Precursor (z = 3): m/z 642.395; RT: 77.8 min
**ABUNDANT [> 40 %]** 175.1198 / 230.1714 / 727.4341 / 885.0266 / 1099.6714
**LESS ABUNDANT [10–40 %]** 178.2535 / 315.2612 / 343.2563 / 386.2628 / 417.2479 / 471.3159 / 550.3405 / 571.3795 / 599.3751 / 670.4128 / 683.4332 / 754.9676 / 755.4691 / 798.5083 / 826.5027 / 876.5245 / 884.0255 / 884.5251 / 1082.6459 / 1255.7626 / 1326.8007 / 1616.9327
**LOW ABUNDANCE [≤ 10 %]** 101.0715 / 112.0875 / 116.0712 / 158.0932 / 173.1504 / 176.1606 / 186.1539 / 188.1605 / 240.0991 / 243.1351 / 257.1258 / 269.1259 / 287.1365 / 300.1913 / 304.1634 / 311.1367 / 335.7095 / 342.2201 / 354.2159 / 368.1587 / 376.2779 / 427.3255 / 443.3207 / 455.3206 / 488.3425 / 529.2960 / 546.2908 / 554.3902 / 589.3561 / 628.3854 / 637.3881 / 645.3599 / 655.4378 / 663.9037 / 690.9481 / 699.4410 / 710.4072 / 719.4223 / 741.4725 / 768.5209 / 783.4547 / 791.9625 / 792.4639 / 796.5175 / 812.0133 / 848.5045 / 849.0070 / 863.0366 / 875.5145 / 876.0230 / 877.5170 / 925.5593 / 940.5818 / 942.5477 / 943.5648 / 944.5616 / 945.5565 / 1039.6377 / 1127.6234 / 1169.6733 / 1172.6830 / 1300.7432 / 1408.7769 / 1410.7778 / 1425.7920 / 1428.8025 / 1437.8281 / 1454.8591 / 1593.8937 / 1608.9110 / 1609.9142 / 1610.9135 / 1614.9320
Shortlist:
- [+229.1629]-LQQAGVPK[+229.1629]VEIER 99%
Modified residues: a TMT 6/10/11-plex tag on the N-terminus and a TMT 6/10/11-plex tag on K8; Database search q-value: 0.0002; Protein: Small ribosomal subunit protein uS3 (rpsC, B8G1X2); Location: 46-58; Taxon: Desulfitobacterium hafniense; Order not shown by the fragments: P7-K8
Fragment annotation:
101.0715: immonium Q
112.0875: immonium R-NH3
158.0932: y1-NH3+
175.1198: y1+
230.1714: intact tag
243.1351: int(EI)
257.1258: int(QQ)
287.1365: y2-NH3+
304.1634: y2+
315.2612: a1+
343.2563: b1+
417.2479: y3+
427.3255: int(PK[+229.1629]-CO)
443.3207: a2+
455.3206: int(PK[+229.1629])
471.3159: b2+
546.2908: y4+
550.3405: y7++
554.3902: int(VPK[+229.1629])
571.3795: a3+
599.3751: b3+
628.3854: y9++
645.3599: y5+
663.9037: y10++
670.4128: b4+
683.4332: int(PK[+229.1629]VE)
699.4410: a5+
710.4072: b5-NH3+
719.4223: y11-NH3++
727.4341: b5+
754.9676: b10++
755.4691: b10++ M+1
783.4547: y12-NH3++
791.9625: y12++
792.4639: y12++ M+1
796.5175: int(PK[+229.1629]VEI)
798.5083: a6+
826.5027: b6+
876.0230: b12++
876.5245: b12++ M+1
925.5593: int(PK[+229.1629]VEIE)
1082.6459: y7-NH3+
1099.6714: y7+
1255.7626: y9+
1326.8007: y10+
1437.8281: y11-NH3+
1454.8591: y11+

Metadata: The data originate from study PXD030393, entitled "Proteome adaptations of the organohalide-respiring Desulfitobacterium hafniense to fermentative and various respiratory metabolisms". Material from Desulfitobacterium hafniense DCB-2 was analysed. Sample details: strain: DCB-2; material: cells; extract: OFF-Gel peptide fraction; fraction: 07. Protein digestion was performed with trypsin. Instrument = Orbitrap Fusion Lumos; fragmentation = HCD.